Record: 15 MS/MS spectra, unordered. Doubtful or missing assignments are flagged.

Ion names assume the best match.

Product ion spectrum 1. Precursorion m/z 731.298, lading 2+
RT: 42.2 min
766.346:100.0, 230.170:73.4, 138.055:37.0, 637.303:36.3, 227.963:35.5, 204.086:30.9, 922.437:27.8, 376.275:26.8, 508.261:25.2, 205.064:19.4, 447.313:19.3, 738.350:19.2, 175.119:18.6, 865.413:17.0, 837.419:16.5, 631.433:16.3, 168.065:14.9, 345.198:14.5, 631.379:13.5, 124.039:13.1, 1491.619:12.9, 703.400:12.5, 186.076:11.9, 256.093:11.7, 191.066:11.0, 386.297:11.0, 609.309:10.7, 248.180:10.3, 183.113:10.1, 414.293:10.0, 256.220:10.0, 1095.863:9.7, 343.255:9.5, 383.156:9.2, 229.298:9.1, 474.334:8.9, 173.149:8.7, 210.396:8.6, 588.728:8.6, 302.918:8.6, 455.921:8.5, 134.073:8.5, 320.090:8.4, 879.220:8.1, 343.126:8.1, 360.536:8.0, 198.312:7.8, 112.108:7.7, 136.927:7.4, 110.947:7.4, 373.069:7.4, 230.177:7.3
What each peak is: y2 = 191.066; b1 = 345.198; b2 = 508.261; b3 = 637.303; b4 = 766.346; b5 = 865.413; b6 = 922.437; a3 = 609.309; a4 = 738.350; a5 = 837.419; int. GM[+15.9949]D = 320.090; whole tag = 230.170
Shortlist:
  [+229.1629]-DYEEVGM[+15.9949]DSGD	0.99
Modifications: a TMT 6/10/11-plex tag on the N-terminus and oxidation on M7
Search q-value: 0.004
Neutral mass: 1460.581 Da

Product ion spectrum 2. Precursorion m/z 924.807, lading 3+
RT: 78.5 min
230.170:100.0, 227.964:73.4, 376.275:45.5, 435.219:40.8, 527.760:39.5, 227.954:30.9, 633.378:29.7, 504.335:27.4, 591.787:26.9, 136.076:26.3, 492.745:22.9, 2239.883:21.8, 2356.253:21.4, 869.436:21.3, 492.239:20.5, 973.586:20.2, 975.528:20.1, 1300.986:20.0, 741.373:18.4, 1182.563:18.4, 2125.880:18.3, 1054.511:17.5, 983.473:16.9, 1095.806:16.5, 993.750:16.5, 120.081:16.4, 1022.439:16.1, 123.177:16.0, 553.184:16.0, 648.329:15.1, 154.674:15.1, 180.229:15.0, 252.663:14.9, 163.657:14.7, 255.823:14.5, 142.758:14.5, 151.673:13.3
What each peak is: y1 = 376.275; y2 = 504.335; y3 = 633.378; y6 = 975.528; b5 = 741.373; b6 = 869.436; b6(2+) = 435.219; b7 = 983.473; b7(2+) = 492.239; b8 = 1054.511; b8(2+) = 527.760; b9 = 1182.563; b9(2+) = 591.787; b10(2+) = 648.329; whole tag = 230.170; b7(2+) isotope = 492.745
Shortlist:
  [+229.1629]-SHSEAQNAQLQEIMDNLEQK[+229.1629] at M+1	0.99
Modifications: a TMT 6/10/11-plex tag on the N-terminus and a TMT 6/10/11-plex tag on K20
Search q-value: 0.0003
Organism: Drosophila melanogaster
Neutral mass: 2771.399 Da (M+1 peak)

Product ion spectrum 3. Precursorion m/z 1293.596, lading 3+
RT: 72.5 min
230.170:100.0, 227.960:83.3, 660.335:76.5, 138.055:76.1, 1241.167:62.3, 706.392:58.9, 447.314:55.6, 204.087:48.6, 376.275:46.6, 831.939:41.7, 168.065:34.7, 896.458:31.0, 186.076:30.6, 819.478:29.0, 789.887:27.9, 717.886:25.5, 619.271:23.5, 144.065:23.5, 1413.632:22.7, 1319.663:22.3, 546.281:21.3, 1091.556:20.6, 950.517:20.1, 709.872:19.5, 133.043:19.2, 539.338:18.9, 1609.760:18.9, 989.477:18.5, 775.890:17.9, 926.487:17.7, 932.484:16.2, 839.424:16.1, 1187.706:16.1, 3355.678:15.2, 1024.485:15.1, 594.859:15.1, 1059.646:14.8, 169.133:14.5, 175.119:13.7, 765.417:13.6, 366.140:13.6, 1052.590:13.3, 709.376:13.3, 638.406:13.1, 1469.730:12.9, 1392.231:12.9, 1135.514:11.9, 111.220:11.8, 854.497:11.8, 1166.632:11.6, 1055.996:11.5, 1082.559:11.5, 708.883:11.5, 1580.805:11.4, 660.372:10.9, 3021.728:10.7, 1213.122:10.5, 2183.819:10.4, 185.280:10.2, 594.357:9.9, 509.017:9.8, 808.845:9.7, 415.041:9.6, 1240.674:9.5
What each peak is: y1 = 376.275; y2 = 447.314; y5 = 706.392; y6 = 819.478; y7 = 950.517; y11 = 1413.632; y13 = 1609.760; b3 = 619.271; b5 = 1091.556; b5(2+) = 546.281; b7 = 1319.663; b7(2+) = 660.335; b8(2+) = 709.872; b9(2+) = 789.887; b10(2+) = 839.424; b13(2+) = 989.477; imm(C(cam)) = 133.043; whole tag = 230.170
Shortlist:
  [+229.1629]-C[+57.0215]NDK[+229.1629]DLDVC[+57.0215]VNGEC[+57.0215]MPVGC[+57.0215]DMMLGSDAK[+229.1629] at M+1	0.99
Modifications: a TMT 6/10/11-plex tag on the N-terminus, carbamidomethylation on C1, a TMT 6/10/11-plex tag on K4, carbamidomethylation on C9, carbamidomethylation on C14, carbamidomethylation on C19 and a TMT 6/10/11-plex tag on K28
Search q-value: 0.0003
Neutral mass: 3877.766 Da (M+1 peak)

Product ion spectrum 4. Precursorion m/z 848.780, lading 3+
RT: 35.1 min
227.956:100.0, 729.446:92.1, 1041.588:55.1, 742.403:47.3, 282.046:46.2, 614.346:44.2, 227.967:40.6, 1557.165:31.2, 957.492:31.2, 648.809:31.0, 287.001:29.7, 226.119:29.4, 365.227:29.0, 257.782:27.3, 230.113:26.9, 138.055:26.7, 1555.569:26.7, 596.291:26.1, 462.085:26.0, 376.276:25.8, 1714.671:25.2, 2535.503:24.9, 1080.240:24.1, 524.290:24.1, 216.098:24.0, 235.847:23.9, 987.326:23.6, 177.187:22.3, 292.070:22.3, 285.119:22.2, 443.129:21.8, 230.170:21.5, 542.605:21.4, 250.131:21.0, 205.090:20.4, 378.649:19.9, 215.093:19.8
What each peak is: y1 = 376.276; y4 = 729.446; y4(2+) = 365.227; y7 = 1041.588; b3 = 614.346; b4 = 742.403; b6 = 957.492; whole tag = 230.170
Shortlist:
  [+229.1629]-QQQQSQSQTQTPQSPQQK[+229.1629] at M+1	0.90
Modifications: a TMT 6/10/11-plex tag on the N-terminus and a TMT 6/10/11-plex tag on K18
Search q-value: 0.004
Organism: Drosophila melanogaster
Neutral mass: 2543.318 Da (M+1 peak)

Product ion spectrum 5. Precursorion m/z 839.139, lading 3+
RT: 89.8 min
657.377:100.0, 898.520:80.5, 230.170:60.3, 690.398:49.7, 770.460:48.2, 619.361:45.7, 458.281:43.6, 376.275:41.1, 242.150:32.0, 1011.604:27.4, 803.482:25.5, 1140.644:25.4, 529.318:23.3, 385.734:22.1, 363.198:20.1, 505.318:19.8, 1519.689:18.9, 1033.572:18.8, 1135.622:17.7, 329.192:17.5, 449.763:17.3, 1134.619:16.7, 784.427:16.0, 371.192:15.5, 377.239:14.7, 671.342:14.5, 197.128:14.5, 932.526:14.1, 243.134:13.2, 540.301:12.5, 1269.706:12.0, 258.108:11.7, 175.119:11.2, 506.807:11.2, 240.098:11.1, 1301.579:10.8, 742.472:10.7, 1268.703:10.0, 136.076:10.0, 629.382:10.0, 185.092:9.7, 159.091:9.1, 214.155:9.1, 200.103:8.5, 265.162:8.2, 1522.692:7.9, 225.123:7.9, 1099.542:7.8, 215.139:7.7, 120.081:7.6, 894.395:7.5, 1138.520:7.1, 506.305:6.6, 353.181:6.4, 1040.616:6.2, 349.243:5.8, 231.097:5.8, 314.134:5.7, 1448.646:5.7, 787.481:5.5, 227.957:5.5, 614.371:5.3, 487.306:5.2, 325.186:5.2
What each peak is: y1 = 376.275; y2 = 505.318; y3 = 619.361; y4 = 690.398; y5 = 803.482; y6 = 932.526; y7 = 1033.572; y8 = 1134.619; b1 = 458.281; b2 = 529.318; b2(2+) = 265.162; b3 = 657.377; b3(2+) = 329.192; b4 = 770.460; b4(2+) = 385.734; b5 = 898.520; b5(2+) = 449.763; b6 = 1011.604; b6(2+) = 506.305; b7 = 1140.644; b8 = 1268.703; y2-H2O = 487.306; a3 = 629.382; int. LT-H2O = 197.128; int. AQ = 200.103; int. QL-CO = 214.155; int. LT = 215.139; int. IE-H2O = 225.123; int. TE = 231.097; int. EQ-H2O = 240.098; int. QL = 242.150; int. IE = 243.134; int. EQ = 258.108; int. QIE-H2O = 353.181; int. QIE = 371.192; whole tag = 230.170; y8 isotope = 1135.622; b8 isotope = 1269.706
Shortlist:
  [+229.1629]-K[+100.0160]AQLQIEQLTTELANEK[+229.1629]	0.90
Modifications: a TMT 6/10/11-plex tag on the N-terminus, succinylation on K1 and a TMT 6/10/11-plex tag on K17
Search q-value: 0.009
Neutral mass: 2514.395 Da

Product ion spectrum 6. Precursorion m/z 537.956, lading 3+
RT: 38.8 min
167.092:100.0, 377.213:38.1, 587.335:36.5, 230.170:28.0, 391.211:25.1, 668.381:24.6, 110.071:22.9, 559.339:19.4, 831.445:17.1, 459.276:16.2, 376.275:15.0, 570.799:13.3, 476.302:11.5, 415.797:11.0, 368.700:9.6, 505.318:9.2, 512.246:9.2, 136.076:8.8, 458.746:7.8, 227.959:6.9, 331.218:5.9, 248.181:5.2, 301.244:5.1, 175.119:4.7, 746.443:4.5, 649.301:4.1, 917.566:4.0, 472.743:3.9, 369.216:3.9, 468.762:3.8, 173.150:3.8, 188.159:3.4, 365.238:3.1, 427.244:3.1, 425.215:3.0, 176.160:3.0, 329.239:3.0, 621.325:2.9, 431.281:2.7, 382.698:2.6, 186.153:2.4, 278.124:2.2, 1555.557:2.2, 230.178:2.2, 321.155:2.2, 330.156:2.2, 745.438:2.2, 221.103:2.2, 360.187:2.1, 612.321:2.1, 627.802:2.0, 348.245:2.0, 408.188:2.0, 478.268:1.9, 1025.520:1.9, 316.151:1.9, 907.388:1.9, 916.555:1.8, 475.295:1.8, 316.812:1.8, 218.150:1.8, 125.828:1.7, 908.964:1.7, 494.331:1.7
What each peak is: y1 = 376.275; y2 = 505.318; y3 = 668.381; y4 = 831.445; y5 = 1025.520; b1 = 331.218; b2 = 459.276; b3 = 587.335; b4(2+) = 391.211; b5(2+) = 472.743; b4-NH3(2+) = 382.698; a2 = 431.281; a3 = 559.339; imm(H) = 110.071; imm(Y) = 136.076; whole tag = 230.170
Shortlist:
  [+229.1629]-TQQH[+57.0215]YYEK[+229.1629]	0.90
Modifications: a TMT 6/10/11-plex tag on the N-terminus, carbamidomethylation on H4 and a TMT 6/10/11-plex tag on K8
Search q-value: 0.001
Neutral mass: 1610.846 Da

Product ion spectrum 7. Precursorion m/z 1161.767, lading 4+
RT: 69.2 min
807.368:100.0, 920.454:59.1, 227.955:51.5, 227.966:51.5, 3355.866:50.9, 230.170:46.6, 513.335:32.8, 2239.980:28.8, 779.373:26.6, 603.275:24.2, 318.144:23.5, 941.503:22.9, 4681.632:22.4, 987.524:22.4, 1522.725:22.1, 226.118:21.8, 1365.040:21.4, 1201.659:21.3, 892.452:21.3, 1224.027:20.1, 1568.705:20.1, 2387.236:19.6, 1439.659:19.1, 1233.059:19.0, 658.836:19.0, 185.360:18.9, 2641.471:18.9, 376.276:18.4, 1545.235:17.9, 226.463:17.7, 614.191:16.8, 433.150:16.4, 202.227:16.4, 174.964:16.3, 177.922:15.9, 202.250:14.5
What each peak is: y1 = 376.276; y2 = 513.335; y6 = 987.524; y8 = 1201.659; b5 = 807.368; b6 = 920.454; b12 = 1522.725; y19-NH3(2+) = 1224.027; a5 = 779.373; a6 = 892.452; int. PGY = 318.144; int. QSGC[+57.0215] = 433.150; int. PGYLGD = 603.275; whole tag = 230.170
Shortlist:
  [+229.1629]-AVC[+57.0215]SC[+57.0215]IPGYLGDPQSGC[+57.0215]QPEC[+57.0215]DINSDC[+57.0215]GDTLSC[+57.0215]INHK[+229.1629] at M+1	0.55
  something else	0.45
Neutral mass: 4643.039 Da (M+1 peak)

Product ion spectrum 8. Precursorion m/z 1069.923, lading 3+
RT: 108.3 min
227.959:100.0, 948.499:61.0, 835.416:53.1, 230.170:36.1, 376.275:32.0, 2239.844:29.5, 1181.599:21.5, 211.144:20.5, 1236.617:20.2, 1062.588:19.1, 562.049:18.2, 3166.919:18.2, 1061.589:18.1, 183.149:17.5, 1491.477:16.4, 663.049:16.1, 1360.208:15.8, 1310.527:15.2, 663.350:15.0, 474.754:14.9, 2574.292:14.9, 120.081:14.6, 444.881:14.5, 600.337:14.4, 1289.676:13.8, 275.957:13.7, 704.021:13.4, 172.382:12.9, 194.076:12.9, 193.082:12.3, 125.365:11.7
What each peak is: y1 = 376.275; y8 = 1181.599; b6 = 835.416; b7 = 948.499; b8 = 1061.589; whole tag = 230.170; b8 isotope = 1062.588
Shortlist:
  [+229.1629]-GDYNGVLLLDTILQAPIGQNDDYIK[+229.1629] at M+1	0.90
Modifications: a TMT 6/10/11-plex tag on the N-terminus and a TMT 6/10/11-plex tag on K25
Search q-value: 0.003
Organism: Drosophila melanogaster
Neutral mass: 3206.747 Da (M+1 peak)

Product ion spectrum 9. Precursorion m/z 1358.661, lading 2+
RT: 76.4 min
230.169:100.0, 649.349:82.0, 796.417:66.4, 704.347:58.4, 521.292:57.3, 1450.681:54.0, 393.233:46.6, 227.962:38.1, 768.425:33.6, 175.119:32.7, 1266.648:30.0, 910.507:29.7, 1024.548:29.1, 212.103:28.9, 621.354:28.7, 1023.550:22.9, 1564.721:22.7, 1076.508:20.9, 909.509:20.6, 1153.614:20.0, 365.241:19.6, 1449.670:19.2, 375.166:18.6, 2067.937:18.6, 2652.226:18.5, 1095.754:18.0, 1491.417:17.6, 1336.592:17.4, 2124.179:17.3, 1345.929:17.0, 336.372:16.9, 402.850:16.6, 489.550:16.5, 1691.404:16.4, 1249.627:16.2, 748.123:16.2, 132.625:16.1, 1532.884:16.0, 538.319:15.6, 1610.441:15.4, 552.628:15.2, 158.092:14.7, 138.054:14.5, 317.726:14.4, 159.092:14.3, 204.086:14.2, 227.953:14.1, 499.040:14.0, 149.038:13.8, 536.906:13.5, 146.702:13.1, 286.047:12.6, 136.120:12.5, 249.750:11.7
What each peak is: y1 = 175.119; y5 = 704.347; y11 = 1449.670; b1 = 393.233; b2 = 521.292; b3 = 649.349; b4 = 796.417; b5 = 909.509; b6 = 1023.550; y1-NH3 = 158.092; a1 = 365.241; a3 = 621.354; a4 = 768.425; int. PN = 212.103; int. PNY = 375.166; imm(W) = 159.092; whole tag = 230.169; b5 isotope = 910.507; b6 isotope = 1024.548; y11 isotope = 1450.681
Shortlist:
  [+229.1629]-YQQFLNQN[+0.9840]PNYEIEWQTNR at M+1	0.50
  [+229.1629]-YQQFLNQNPNYEIEWQTNR at M+2	0.25
  [+229.1629]-YQQFLNQ[+0.9840]NPNYEIEWQTNR at M+1	0.05
  something else	0.20
Neutral mass: 2715.307 Da (M+1 peak)

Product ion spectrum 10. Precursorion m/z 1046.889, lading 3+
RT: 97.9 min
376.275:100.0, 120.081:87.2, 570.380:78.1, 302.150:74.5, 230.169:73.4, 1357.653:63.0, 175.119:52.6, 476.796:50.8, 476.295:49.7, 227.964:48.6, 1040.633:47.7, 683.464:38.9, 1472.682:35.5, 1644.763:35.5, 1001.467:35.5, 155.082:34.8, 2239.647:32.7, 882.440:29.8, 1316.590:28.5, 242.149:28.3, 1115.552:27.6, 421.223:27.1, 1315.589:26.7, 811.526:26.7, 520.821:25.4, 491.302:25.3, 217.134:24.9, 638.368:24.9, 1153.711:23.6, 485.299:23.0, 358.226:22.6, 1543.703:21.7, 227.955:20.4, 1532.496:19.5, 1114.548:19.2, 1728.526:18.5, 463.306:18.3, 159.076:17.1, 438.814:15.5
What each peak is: y1 = 376.275; y2 = 491.302; y3 = 638.368; y5 = 882.440; y8 = 1315.589; b1 = 358.226; b3 = 570.380; b4 = 683.464; b5 = 811.526; b8 = 1040.633; b9 = 1153.711; int. GAL = 242.149; imm(F) = 120.081; whole tag = 230.169; y8 isotope = 1316.590
Shortlist:
  [+229.1629]-QLVLQTGALVLADNGVC[+57.0215]C[+57.0215]IDEFDK[+229.1629] at M+2	0.85
  something else	0.15
Modifications: a TMT 6/10/11-plex tag on the N-terminus, carbamidomethylation on C17, carbamidomethylation on C18 and a TMT 6/10/11-plex tag on K24
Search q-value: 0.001
Organism: Drosophila melanogaster
Neutral mass: 3137.645 Da (M+2 peak)

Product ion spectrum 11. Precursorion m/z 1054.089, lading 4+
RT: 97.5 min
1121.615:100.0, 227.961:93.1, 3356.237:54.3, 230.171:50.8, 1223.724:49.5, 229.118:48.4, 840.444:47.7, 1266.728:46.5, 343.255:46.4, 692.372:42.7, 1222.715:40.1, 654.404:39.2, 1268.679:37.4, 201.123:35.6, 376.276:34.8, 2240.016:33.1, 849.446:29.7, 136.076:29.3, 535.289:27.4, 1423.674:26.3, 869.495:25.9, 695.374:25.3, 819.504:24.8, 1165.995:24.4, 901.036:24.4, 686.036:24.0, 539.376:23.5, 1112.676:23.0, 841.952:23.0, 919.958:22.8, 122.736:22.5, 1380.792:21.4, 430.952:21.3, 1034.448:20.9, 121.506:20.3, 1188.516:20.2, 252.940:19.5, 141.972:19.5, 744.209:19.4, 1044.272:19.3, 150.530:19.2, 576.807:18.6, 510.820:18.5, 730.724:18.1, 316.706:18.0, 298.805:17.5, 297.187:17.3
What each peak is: y12 = 1222.715; b1 = 343.255; b3 = 539.376; b4 = 654.404; b6 = 869.495; imm(Y) = 136.076; whole tag = 230.171; y12 isotope = 1223.724
Shortlist:
  [+229.1629]-IPVDSQEATNVANIYAVGDIIYGK[+229.1629]PELTPVAVLAGR at M+1	0.55
  something else	0.45
Neutral mass: 4212.327 Da (M+1 peak)

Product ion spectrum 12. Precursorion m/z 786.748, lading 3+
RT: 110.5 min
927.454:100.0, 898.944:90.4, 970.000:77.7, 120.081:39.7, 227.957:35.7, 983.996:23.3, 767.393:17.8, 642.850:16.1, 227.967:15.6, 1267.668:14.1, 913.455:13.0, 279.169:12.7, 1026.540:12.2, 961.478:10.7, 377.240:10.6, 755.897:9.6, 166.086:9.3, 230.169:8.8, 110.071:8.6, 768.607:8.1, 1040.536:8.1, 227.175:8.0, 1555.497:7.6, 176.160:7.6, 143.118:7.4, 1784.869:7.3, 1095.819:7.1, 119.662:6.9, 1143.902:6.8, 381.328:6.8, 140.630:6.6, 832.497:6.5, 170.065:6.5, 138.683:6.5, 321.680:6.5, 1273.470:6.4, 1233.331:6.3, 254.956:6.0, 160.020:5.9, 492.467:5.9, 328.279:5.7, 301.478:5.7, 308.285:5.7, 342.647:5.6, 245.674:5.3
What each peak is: y1 = 166.086; y2 = 279.169; b1 = 377.240; b4 = 767.393; b8(2+) = 642.850; b10(2+) = 755.897; b13(2+) = 898.944; b14(2+) = 927.454; b15(2+) = 983.996; b16(2+) = 1040.536; b8-NH3 = 1267.668; int. LL = 227.175; imm(F) = 120.081; whole tag = 230.169
Shortlist:
  [+229.1629]-FNFELTFRPENGDGLLLF	0.99
Modifications: a TMT 6/10/11-plex tag on the N-terminus
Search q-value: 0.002
Neutral mass: 2357.222 Da

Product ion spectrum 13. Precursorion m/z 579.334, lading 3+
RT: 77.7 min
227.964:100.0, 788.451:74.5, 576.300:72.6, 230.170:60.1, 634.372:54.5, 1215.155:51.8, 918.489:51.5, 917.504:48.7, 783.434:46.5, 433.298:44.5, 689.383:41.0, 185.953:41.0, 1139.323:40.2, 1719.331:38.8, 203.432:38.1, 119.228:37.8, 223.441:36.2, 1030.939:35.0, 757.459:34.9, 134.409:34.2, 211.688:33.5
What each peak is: y2 = 433.298; y4 = 634.372; b3 = 576.300; b4 = 689.383; b5 = 788.451; b6 = 917.504; whole tag = 230.170
Shortlist:
  [+229.1629]-VC[+57.0215]SIVEAINSGK[+229.1629] at M+1	0.99
Modifications: a TMT 6/10/11-plex tag on the N-terminus, carbamidomethylation on C2 and a TMT 6/10/11-plex tag on K12
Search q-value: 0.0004
Organism: Drosophila melanogaster
Neutral mass: 1734.980 Da (M+1 peak)

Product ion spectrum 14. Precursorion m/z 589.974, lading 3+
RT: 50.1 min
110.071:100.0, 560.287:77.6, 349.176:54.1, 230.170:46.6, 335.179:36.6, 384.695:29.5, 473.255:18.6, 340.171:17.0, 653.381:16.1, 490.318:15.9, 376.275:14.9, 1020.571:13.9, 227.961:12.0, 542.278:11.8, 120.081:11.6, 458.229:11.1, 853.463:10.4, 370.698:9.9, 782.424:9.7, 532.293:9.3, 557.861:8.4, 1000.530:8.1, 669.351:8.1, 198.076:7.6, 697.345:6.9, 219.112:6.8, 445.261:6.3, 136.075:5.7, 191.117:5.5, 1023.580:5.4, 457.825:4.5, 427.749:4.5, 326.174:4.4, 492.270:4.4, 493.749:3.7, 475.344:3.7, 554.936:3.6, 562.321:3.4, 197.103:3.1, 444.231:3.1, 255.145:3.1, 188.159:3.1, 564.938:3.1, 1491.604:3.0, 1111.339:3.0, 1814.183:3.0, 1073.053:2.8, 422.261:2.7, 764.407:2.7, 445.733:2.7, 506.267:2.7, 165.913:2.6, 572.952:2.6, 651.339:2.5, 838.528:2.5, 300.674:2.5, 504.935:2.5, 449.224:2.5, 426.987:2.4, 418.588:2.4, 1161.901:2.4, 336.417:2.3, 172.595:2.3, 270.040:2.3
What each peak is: y1 = 376.275; y2 = 490.318; y3 = 653.381; y4 = 782.424; y5 = 853.463; y6 = 1000.530; b3 = 473.255; b4 = 560.287; b5 = 697.345; b5(2+) = 349.176; b6(2+) = 384.695; b7(2+) = 458.229; b8(2+) = 493.749; b4-H2O = 542.278; b5-H2O(2+) = 340.171; b7-H2O(2+) = 449.224; a3 = 445.261; a4 = 532.293; a5 = 669.351; int. AF-CO = 191.117; int. AF = 219.112; imm(H) = 110.071; imm(F) = 120.081; imm(Y) = 136.075; whole tag = 230.170
Shortlist:
  [+229.1629]-DGASHAFAQ[+0.9840]YNK[+229.1629]	0.99
Modifications: a TMT 6/10/11-plex tag on the N-terminus, deamidation on Q9 and a TMT 6/10/11-plex tag on K12
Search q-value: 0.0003
Organism: Drosophila melanogaster
Neutral mass: 1766.900 Da

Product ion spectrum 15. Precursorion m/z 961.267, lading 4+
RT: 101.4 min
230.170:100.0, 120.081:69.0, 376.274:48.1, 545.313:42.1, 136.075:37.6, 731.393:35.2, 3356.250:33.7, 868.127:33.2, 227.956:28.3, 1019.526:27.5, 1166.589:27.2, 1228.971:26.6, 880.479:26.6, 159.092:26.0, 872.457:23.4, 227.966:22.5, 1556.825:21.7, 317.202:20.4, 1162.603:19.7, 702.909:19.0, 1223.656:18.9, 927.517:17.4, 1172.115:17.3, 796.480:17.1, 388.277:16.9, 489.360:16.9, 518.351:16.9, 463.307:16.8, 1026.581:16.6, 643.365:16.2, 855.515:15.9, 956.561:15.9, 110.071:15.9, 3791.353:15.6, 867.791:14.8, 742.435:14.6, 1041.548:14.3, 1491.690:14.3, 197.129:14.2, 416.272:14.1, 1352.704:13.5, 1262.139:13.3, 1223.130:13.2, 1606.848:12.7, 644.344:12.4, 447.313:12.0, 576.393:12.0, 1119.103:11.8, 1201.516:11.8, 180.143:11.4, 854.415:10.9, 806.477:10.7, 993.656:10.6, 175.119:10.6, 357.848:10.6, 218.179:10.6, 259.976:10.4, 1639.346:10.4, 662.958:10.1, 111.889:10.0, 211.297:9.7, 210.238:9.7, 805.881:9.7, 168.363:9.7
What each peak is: y1 = 376.274; y2 = 447.313; y3 = 518.351; y9(2+) = 702.909; y12(2+) = 880.479; y18(3+) = 867.791; b1 = 317.202; b2 = 416.272; b3 = 545.313; b4 = 731.393; b6 = 927.517; b7 = 1026.581; b15(2+) = 1041.548; y16-NH3(2+) = 1162.603; a2 = 388.277; imm(F) = 120.081; imm(Y) = 136.075; imm(W) = 159.092; whole tag = 230.170; y18(3+) isotope = 868.127
Shortlist:
  [+229.1629]-SVEWPVVVDLFFYRDPEEAEK[+229.1629]EEAAAK[+229.1629] at M+1	0.90
Modifications: a TMT 6/10/11-plex tag on the N-terminus, a TMT 6/10/11-plex tag on K21 and a TMT 6/10/11-plex tag on K27
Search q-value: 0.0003
Neutral mass: 3841.039 Da (M+1 peak)

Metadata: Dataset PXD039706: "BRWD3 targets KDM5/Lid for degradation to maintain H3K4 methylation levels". Sample: Drosophila melanogaster. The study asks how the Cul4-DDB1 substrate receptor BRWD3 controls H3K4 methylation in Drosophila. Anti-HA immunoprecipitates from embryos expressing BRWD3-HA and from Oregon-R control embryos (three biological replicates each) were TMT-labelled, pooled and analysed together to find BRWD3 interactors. Recorded for this sample: material: embryos; time: 18-24 h after egg laying; extract: anti-HA immunoprecipitation; mixed conditions: BRWD3-HA IP and Oregon-R control IP, 3 replicates each. The protein sample was treated with trypsin for digestion. Spectra were recorded on Orbitrap Fusion using HCD fragmentation.